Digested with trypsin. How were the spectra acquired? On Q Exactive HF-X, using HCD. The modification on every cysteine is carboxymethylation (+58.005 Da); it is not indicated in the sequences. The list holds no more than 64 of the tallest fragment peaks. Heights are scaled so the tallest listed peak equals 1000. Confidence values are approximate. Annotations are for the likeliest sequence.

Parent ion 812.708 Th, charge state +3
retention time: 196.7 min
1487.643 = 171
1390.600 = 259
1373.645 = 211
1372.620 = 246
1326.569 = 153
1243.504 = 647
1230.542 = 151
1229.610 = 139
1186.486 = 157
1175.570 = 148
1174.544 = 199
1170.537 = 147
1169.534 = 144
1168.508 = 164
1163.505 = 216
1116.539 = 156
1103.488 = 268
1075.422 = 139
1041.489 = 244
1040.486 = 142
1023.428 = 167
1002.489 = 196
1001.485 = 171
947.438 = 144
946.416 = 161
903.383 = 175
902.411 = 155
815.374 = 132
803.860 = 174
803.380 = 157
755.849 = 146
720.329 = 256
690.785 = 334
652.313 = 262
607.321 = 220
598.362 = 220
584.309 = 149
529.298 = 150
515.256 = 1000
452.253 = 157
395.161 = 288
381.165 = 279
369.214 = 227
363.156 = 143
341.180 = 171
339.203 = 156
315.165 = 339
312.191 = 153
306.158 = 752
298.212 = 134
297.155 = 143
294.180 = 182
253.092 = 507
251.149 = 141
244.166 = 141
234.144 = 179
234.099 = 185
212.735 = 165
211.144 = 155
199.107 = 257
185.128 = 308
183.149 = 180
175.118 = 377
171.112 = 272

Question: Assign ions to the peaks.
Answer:
y1 175.118
y4 515.256
y5 652.313
y6 815.374
y7 902.411
y9 1103.488
y12 1390.600
b2 199.107
b3 312.191
b9 947.438
b3-H2O 294.180
b5-H2O 452.253
a2 171.112
PLSA internal 369.214

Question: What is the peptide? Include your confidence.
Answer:
1. TPLSASFQDVDTASNSYHPQDR, almost certain

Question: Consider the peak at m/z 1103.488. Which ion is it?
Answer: m/z: 1103.488 | Ion: y9 | Description: the last 9 residues (SNSYHPQDR), charge 1+

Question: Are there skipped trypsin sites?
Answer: Zero.

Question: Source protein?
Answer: Sorbin and SH3 domain containing 2 (SORBS2, A0A2R8MSR5, Callithrix jacchus), residues 1082 to 1103.

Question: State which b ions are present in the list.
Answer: b2, b3 and b9.